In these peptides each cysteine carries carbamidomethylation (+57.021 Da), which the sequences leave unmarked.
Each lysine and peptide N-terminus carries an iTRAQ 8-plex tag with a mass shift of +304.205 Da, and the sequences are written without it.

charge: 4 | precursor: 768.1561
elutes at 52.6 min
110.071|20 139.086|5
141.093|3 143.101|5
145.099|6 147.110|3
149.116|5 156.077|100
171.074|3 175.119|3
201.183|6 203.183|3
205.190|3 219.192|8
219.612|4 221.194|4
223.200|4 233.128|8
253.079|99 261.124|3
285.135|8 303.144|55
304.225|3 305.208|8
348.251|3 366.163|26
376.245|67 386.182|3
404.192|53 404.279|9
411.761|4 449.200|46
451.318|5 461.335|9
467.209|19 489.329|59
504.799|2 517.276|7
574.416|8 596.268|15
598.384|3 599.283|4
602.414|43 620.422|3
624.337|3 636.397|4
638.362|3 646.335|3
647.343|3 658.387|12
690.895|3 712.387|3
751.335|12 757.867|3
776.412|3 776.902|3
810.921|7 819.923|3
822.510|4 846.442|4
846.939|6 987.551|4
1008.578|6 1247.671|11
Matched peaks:
- immonium H, 110.071
- y6+, 658.387
- y11+, 1247.671
- b1+, 404.279
- b12-H2O++, 810.921
- b6+, 1008.578
- b13-H2O++ isotope, 846.939
- b5++, 411.761
- y9+, 987.551
- b13-H2O++, 846.442
- b5+, 822.510
- b12++, 819.923
- b11++, 776.412
- y1+, 175.119
- b9-H2O++, 638.362
- y11++, 624.337
- b6++, 504.799
Proposed peptides:
  VPAHLWPSTEESAIPYSELPATLTR (0.90)
Calculated monoisotopic mass: 3068.6126 Da
Precursor error: -5.6 ppm
Explained intensity: 12%
Protein: Synaptobrevin YKT6-like protein (C7M84_020004, A0A423UBE9)
Protein positions: 127-151
Organism: Penaeus vannamei

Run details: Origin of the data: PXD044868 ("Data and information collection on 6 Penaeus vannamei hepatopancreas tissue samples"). Sampled organism(s): Penaeus vannamei. Protease: trypsin. Instrument: Q Exactive HF.